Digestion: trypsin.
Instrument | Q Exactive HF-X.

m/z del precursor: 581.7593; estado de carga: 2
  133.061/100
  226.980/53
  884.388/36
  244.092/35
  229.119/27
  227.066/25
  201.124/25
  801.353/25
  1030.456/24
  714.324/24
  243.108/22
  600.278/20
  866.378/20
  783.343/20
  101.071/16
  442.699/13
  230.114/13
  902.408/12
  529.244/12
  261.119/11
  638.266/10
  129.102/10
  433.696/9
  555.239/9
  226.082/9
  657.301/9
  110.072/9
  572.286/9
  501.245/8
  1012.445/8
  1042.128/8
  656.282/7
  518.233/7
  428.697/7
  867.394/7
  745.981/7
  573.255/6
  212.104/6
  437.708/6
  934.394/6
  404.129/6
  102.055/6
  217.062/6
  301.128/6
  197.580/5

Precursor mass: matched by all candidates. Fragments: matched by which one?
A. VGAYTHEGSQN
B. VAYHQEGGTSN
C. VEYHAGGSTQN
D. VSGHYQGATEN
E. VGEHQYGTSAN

C = VEYHAGGSTQN. The b and y ions that match come to 4 for A, 2 for B, 11 for C, 2 for D and 3 for E.

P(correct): 0.99
Peak assignments: 133.06 = y1; 884.39 = b9-H2O; 244.09 = y2-NH3; 229.12 = b2; 201.12 = a2; 801.35 = b8; 1030.46 = b10; 714.32 = b7; 243.11 = y2-H2O; 600.28 = b5; 783.34 = b8-H2O; 101.07 = imm Q; 442.70 = b9-H2O²⁺; 230.11 = int TQ; 902.41 = b9; 529.24 = b4; 261.12 = y2; 657.30 = b6; 110.07 = imm H; 572.29 = a5; 501.25 = a4; 1012.45 = b10-H2O; 573.26 = precursor-NH3²⁺; 212.10 = int TQ-H2O; 934.39 = y9; 102.06 = imm E; 301.13 = int YH